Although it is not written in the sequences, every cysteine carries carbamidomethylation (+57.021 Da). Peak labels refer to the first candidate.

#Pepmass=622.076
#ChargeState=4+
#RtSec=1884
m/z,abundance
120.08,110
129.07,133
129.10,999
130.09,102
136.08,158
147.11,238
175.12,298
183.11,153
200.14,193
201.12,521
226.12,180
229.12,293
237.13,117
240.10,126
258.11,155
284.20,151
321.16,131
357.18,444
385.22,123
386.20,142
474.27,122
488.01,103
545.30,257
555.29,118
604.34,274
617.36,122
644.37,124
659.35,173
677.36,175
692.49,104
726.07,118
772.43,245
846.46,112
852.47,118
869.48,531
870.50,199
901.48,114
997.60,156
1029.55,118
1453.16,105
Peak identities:
y1	147.11
y4	474.27
y5	545.30
y6	644.37
y7	772.43
y8	869.48
y9	997.60
y11(2+)	617.36
y18(3+)	677.36
b2	229.12
b3	357.18
y1-H2O	129.10
y1-NH3	130.09
y3-H2O	385.22
y3-NH3	386.20
a2	201.12
int PQ	226.12
int HV	237.13
int EQ-H2O	240.10
int EQ	258.11
immonium F	120.08
Possible identities:
- VEQVKFDATSM(ox)HVKPQVAAQQK, confident, 99%
Molecular formula: C108H177N31O34S
Intensity explained: 65%
Source protein: Villin-1 (VIL1, P09327)
Position in protein: 370-391
Neutral mass: 2484.275 Da

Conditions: The specimen is from Homo sapiens. The sample: clinical group: histologically normal; time: fetal; material: gut; extract: basic reversed-phase peptide fractionation; method: basic reversed-phase fractionation, LTQ Orbitrap Elite; fraction: 10. The proteins underwent trypsin digestion. The fragmentation method was HCD.